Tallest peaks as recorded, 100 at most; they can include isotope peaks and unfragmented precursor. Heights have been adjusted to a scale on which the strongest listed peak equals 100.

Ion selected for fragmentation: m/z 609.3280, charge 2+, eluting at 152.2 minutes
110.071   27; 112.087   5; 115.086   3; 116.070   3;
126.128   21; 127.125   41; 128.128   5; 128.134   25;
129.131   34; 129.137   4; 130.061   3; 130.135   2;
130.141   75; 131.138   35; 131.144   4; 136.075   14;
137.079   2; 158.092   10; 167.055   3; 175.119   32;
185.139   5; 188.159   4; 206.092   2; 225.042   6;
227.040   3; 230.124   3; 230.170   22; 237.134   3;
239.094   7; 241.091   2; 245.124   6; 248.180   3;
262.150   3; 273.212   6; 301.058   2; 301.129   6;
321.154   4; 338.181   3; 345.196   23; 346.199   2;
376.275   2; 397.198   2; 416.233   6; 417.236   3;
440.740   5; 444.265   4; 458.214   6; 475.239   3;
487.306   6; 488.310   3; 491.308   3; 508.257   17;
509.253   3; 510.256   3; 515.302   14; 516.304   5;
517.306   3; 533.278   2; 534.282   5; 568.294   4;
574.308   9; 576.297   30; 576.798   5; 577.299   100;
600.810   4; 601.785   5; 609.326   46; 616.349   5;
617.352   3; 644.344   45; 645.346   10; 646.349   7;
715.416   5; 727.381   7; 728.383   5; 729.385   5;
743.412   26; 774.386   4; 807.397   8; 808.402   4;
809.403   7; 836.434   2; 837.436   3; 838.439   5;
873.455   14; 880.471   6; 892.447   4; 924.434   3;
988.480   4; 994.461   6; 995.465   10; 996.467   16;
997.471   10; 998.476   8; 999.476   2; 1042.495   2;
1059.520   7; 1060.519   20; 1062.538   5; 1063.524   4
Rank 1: (+229.16)-DVAEVHYR
Certainty: confident
Alternatives: nothing close
PTMs: a TMT 6/10/11-plex tag on the N-terminus | Chemical formula: C51[13C]4H85N14[15N]O16 | Error: +0.9 ppm | Matched intensity: 60% | Backbone bonds with an ion: 7 of 7 | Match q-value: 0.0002 | Precursor neutral mass: 1216.641 Da | Residues the ladder does not order: none
Annotated peaks: 175.12 is y1; 338.18 is y2; 475.24 is y3; 574.31 is y4; 774.39 is y6; 873.46 is y7; 345.20 is b1; 444.27 is b2; 515.30 is b3; 644.34 is b4; 743.41 is b5; 880.47 is b6; 440.74 is b6²⁺; 158.09 is y1-NH3; 321.15 is y2-NH3; 458.21 is y3-NH3; 487.31 is a3; 616.35 is a4; 715.42 is a5; 600.81 is parent-NH3²⁺; 609.33 is parent²⁺; 110.07 is immonium H; 112.09 is immonium R-NH3; 136.08 is immonium Y; 230.17 is tag ion; 126.13 is reporter ion; 127.13 is reporter ion; 128.13 is reporter ion; 128.13 is reporter ion; 129.13 is reporter ion; 129.14 is reporter ion; 130.14 is reporter ion; 130.14 is reporter ion; 131.14 is reporter ion; 131.14 is reporter ion; 137.08 is immonium Y isotope; 346.20 is b1 isotope; 488.31 is a3 isotope; 516.30 is b3 isotope; 517.31 is b3 2nd isotope; 617.35 is a4 isotope; 645.35 is b4 isotope; 646.35 is b4 2nd isotope

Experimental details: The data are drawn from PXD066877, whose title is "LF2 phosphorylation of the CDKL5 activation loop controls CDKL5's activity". The analysed material came from Chlamydomonas reinhardtii. The sample: method: TMT 6-plex, Q Exactive Plus. The peptides come from proteins digested with trypsin. The experiment used HCD for fragmentation.